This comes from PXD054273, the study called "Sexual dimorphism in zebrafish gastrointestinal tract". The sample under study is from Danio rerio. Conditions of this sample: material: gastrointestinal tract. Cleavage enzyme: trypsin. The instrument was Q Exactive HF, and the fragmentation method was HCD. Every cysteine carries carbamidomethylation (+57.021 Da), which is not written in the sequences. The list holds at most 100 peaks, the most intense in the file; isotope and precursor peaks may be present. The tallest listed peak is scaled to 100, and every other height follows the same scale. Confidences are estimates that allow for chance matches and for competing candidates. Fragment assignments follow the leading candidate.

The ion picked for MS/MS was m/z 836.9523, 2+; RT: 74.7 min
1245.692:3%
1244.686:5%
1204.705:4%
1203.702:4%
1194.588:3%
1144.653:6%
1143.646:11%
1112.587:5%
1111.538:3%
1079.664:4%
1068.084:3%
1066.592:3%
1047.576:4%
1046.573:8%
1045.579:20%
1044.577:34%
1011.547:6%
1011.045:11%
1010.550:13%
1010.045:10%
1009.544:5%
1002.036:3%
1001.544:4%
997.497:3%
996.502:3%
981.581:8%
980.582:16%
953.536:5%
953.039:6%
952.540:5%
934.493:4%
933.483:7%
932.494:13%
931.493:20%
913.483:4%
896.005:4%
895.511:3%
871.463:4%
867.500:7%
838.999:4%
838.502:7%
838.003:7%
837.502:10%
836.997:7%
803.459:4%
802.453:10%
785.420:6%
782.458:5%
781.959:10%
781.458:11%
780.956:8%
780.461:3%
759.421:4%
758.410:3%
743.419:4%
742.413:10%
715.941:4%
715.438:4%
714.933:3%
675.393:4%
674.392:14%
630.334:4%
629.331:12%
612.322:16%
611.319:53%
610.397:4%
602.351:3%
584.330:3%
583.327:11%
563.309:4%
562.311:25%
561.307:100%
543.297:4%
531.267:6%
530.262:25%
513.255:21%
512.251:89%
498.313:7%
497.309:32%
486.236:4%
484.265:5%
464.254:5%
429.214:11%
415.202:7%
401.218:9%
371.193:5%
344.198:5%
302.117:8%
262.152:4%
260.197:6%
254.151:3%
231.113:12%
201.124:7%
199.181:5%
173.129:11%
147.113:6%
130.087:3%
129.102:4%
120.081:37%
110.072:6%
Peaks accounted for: 561.307: y5, 512.251: b5-H2O, 611.319: b6-H2O, 120.081: Imm-F, 1044.577: y9, 497.309: y5-CH4SO, 530.262: b5, 562.311: y5+i, 513.255: b5-H2O+i, 931.493: y8, 1045.579: y9+i, 980.582: y9-CH4SO, 612.322: b6-H2O+i, 674.392: y6, 932.494: y8+i, 629.331: b6, 429.214: b4, 173.129: internal-TV-CO, 1143.646: y10, 742.413: b7, 802.453: y7, 401.218: a4, 981.581: y9-CH4SO+i, 302.117: internal-PGM(+15.99), 867.500: y8-CH4SO, 415.202: internal-IPGM(+15.99), 498.313: y5-CH4SO+i, 201.124: internal-TV, 147.113: y1, 1144.653: y10+i, 785.420: y7-NH3, 531.267: b5+i, 260.197: y2, 371.193: internal-LEQ, 1244.686: y11, 464.254: y4, 675.393: y6+i, 803.459: y7+i, 129.102: y1-H2O, 743.419: b7+i, 610.397: y6-CH4SO, 871.463: b8, 630.334: b6+i, 563.309: y5+2i, 913.483: y8-H2O, 254.151: a3, 130.087: y1-NH3, 1245.692: y11+i
ID: (-17.03)-QGLFTVLEQIPGM(+15.99)IK
Probability correct: 0.99
Alternatives: nothing close
Precursor error: -0.3 ppm
Share of listed intensity explained: 72%
Cleavages seen: 10 of 14
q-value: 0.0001
Precursor neutral mass: 1671.890 Da
Order taken from the database: Q1-F4, G12-M13